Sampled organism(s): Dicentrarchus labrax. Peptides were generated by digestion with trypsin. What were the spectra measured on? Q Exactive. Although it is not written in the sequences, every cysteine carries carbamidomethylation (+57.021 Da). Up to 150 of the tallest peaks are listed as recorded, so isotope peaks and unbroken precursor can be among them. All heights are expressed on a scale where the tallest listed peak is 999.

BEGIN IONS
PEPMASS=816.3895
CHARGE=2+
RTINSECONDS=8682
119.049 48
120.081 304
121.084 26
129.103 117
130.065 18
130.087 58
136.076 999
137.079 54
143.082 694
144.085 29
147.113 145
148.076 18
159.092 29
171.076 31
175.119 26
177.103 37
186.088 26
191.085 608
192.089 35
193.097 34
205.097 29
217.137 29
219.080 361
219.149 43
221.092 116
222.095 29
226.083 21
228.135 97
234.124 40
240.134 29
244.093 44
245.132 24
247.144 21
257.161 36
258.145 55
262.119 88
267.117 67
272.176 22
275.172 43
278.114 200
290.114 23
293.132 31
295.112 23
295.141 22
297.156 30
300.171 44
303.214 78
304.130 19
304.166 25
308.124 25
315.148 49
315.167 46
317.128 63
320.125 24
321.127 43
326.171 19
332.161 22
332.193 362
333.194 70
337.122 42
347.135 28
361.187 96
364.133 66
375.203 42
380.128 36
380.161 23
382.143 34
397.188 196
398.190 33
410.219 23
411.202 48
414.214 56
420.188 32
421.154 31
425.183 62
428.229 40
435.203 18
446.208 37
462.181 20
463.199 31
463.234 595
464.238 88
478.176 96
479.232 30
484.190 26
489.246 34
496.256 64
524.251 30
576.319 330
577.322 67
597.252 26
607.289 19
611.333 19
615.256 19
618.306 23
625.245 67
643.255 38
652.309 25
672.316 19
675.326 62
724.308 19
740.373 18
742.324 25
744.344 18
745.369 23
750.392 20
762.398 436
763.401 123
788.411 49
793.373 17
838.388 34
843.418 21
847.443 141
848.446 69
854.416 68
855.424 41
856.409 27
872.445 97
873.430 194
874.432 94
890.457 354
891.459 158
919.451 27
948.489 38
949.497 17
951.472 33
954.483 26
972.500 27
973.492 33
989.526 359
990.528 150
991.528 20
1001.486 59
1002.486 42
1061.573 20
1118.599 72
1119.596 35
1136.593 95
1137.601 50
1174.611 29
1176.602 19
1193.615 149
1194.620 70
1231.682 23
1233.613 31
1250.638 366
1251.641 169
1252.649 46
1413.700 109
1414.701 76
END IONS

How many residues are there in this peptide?
Residue count: 14.

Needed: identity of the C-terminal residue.
K (lysine).

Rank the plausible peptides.
SMYGGFVQWIMGQK (confident)

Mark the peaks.
F immonium = 120.081, F immonium iso1 = 121.084, y1-18 = 129.103, y1-17 = 130.087, Y immonium = 136.076, Y immonium iso1 = 137.079, y1 = 147.113, W immonium = 159.092, internal GF-28 = 177.103, internal GQ = 186.088, a2 = 191.085, a2 iso1 = 192.089, internal YG-28 = 193.097, internal GF = 205.097, internal IM-28 = 217.137, b2 = 219.080, internal FV-28 = 219.149, internal YG = 221.092, internal YG iso1 = 222.095, internal VQ = 228.135, internal IM = 245.132, internal FV = 247.144, y2-18 = 257.161, y2-17 = 258.145, internal GGF = 262.119, internal MY-28 = 267.117, internal WI-28 = 272.176, y2 = 275.172, internal YGG = 278.114, internal MY = 295.112, internal WI = 300.171, internal GFV = 304.166, internal QW = 315.148, y3-17 = 315.167, internal MGQ = 317.128, y3 = 332.193, y3 iso1 = 333.194, internal GGFV = 361.187, b3-18 = 364.133, internal FVQ = 375.203, b3 = 382.143, internal VQW = 414.214, b4-18 = 421.154, internal YGGF = 425.183, internal QWI = 428.229, y4-17 = 446.208, y4 = 463.234, y4 iso1 = 464.238, b5-18 = 478.176, y5 = 576.319, y5 iso1 = 577.322, a6 = 615.256, b6-18 = 625.245, b6 = 643.255, b7-18 = 724.308, b7 = 742.324, y6-17 = 745.369, y6 = 762.398, y6 iso1 = 763.401, y7-17 = 873.430, y7-17 iso1 = 874.432, y7 = 890.457, y7 iso1 = 891.459, y8-17 = 972.500, y8 = 989.526, y8 iso1 = 990.528, y8 iso2 = 991.528, y9 = 1136.593, y9 iso1 = 1137.601, y10 = 1193.615, y10 iso1 = 1194.620, y11-17 = 1233.613, y11 = 1250.638, y11 iso1 = 1251.641, y11 iso2 = 1252.649, y12 = 1413.700, y12 iso1 = 1414.701